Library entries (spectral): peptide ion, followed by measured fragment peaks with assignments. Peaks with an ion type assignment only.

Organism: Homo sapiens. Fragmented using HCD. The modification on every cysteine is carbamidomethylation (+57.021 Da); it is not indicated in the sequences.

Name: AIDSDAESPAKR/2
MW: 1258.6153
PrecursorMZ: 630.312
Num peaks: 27
157.134 93 a2
175.119 24 y1
185.128 37 b2
201.124 11 internal-ID-CO
203.066 9 internal-DS
229.118 25 internal-ID
300.080 6 internal-DSD-H2O
300.156 18 b3
318.092 8 internal-DSD
379.711 8 y7²⁺
389.129 7 internal-DSDA
437.225 6 y8²⁺
471.304 26 y4
480.741 27 y9²⁺
502.215 8 b5
529.247 9 y10-H2O²⁺
538.255 40 y10²⁺
558.336 49 y5
594.798 11 y11²⁺
621.308 9 p-H2O²⁺
687.378 32 y6
758.415 49 y7
873.441 28 y8
960.475 34 y9
1057.495 10 y10-H2O
1058.479 7 y10-NH3
1075.501 100 y10
Match probability: 99%